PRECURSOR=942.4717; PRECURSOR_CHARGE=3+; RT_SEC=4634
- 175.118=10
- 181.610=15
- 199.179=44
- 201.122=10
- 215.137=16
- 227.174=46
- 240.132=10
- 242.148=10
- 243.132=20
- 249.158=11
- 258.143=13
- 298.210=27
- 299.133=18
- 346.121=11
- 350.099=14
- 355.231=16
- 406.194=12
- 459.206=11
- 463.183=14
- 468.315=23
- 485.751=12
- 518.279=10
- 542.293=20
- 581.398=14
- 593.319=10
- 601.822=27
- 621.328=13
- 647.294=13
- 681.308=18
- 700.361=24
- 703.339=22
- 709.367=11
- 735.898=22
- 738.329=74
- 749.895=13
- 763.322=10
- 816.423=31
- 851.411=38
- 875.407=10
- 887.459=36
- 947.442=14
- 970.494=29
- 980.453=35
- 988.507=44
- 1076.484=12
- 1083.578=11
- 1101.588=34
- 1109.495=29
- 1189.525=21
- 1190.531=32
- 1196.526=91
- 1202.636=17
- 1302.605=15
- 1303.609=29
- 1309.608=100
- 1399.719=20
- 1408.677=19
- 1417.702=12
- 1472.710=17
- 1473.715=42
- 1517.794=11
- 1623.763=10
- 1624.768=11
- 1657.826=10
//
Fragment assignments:
m/z 201.122: int TV
m/z 215.137: int TL
m/z 242.148: int LQ
m/z 243.132: int EI
m/z 258.143: y2-H2O
m/z 346.121: int SEE
m/z 350.099: int GM[Dioxidation]E
m/z 459.206: int ISEE
m/z 463.183: int EIGM[Dioxidation]
m/z 485.751: b9-H2O++
m/z 518.279: y4
m/z 542.293: b10-H2O++
m/z 601.822: b11++
m/z 621.328: b12-H2O++
m/z 681.308: y5
m/z 700.361: b14-H2O++
m/z 703.339: b6
m/z 709.367: b14++
m/z 738.329: y6
m/z 749.895: b15-H2O++
m/z 816.423: b7
m/z 851.411: y7
m/z 887.459: b8
m/z 970.494: b9-H2O
m/z 980.453: y8
m/z 988.507: b9
m/z 1083.578: b10-H2O
m/z 1101.588: b10
m/z 1109.495: y9
m/z 1196.526: y10
m/z 1202.636: b11
m/z 1309.608: y11
m/z 1399.719: b14-H2O
m/z 1408.677: y12
m/z 1623.763: y15
m/z 1624.768: y15 13C
Likeliest peptide: KAM[Oxidation]LQDIATLTGGTVISEEIGM[Dioxidation]ELEK (90%)
Mods: oxidation on M3 and dioxidation on M22; Chemical formula: C119H205N29O45S2; Error: -5.4 ppm; Explained intensity: 64%; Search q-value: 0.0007; Precursor neutral mass: 2824.393 Da; Order not shown by the fragments: K1-D6, G12-T14, E23-K26

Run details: Proteolytic enzyme: trypsin. Acquired on Orbitrap Fusion Lumos with HCD.